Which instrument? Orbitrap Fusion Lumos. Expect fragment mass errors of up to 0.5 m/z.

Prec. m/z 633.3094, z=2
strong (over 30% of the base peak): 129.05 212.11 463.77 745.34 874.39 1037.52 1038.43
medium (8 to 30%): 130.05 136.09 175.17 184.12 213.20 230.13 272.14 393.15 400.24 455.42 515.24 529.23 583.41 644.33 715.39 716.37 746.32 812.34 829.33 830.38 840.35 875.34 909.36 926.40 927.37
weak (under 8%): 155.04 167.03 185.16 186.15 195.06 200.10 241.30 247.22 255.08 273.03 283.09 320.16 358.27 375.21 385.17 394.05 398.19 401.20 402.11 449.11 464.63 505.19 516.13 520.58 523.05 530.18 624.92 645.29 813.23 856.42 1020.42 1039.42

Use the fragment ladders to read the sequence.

Neutral precursor mass: 1264.604 Da, from m/z 633.3094 at charge 2+.

The y-ion series, read from the C-terminus, with a start of 19.018 (water plus a proton):
y1 175.17: +156.15 = R
y2 272.14: +96.97 = P
y3 400.24: +128.10 = K/Q
y4 529.23: +128.99 = E
y5 644.33: +115.10 = D
y6 715.39: +71.06 = A
y7 829.33: +113.94 = N
y8 926.40: +97.07 = P
From the final y ion to the full peptide (MH+): 339.21 = a gap, not read here

The steps fix {339.21}PNADE(K/Q)PR, where a mass stands for residues that they leave open.

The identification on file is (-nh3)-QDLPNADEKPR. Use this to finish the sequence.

339.21: (-nh3)-QDL, 339.143 by calculation
Its calculated mass is 1264.605 Da, and the precursor gives 1264.604.

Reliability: high
Fragment annotation:
m/z 175.17: y1
m/z 255.08: y2-NH3
m/z 272.14: y2
m/z 358.27: y6²⁺
m/z 400.24: y3
m/z 463.77: y8²⁺
m/z 529.23: y4
m/z 530.18: y4 13C
m/z 644.33: y5
m/z 645.29: y5 13C
m/z 715.39: y6
m/z 716.37: y6 13C
m/z 812.34: y7-NH3
m/z 813.23: y7-NH3 13C
m/z 829.33: y7
m/z 830.38: y7 13C
m/z 909.36: y8-NH3
m/z 926.40: y8
m/z 927.37: y8 13C